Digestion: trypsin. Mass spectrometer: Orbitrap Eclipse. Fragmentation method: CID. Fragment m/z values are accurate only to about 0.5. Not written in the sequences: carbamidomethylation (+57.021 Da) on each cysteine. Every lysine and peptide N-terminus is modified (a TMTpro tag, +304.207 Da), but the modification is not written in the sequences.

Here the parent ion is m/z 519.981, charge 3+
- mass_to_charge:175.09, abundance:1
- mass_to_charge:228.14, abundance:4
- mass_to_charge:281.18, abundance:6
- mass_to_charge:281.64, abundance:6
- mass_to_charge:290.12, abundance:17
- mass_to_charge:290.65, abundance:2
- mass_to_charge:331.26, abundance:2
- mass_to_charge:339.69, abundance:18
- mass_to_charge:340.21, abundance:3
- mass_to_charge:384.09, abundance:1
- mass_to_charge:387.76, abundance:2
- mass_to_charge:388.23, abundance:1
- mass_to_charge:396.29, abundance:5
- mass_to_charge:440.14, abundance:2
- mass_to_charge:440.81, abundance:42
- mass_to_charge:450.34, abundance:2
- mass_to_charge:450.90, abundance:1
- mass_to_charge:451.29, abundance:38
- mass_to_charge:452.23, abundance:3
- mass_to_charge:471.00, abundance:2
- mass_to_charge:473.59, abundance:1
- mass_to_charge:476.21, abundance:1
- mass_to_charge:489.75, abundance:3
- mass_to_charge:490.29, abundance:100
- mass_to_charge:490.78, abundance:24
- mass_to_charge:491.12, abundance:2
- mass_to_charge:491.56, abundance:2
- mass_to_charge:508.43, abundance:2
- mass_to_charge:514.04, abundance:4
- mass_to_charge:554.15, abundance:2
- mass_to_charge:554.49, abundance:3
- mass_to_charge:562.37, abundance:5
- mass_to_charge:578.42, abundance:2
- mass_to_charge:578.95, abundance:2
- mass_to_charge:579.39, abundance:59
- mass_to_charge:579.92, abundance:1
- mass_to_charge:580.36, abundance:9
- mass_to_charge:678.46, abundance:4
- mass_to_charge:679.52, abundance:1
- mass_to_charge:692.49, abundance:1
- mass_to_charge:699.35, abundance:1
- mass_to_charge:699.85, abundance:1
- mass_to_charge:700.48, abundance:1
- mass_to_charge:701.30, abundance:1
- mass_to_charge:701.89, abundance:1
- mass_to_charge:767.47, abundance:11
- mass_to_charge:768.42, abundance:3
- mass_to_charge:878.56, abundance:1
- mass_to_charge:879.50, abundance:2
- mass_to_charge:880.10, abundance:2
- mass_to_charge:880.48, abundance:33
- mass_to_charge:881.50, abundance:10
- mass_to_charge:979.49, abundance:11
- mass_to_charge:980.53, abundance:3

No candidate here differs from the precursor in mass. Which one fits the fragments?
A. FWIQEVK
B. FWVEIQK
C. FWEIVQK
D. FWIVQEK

Answer: C

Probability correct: 99%
Annotated peaks:
y2^2+: 290.12
y3^2+: 339.69
y4^2+: 396.29
b4^2+: 440.81
y1: 451.29
b5^2+: 490.29
precursor-H2O^3+: 514.04
y2-NH3: 562.37
y2: 579.39
y3: 678.46
y3 isotope: 679.52
b3: 767.47
b3 isotope: 768.42
b4: 880.48
b4 isotope: 881.50
b5: 979.49
b5 isotope: 980.53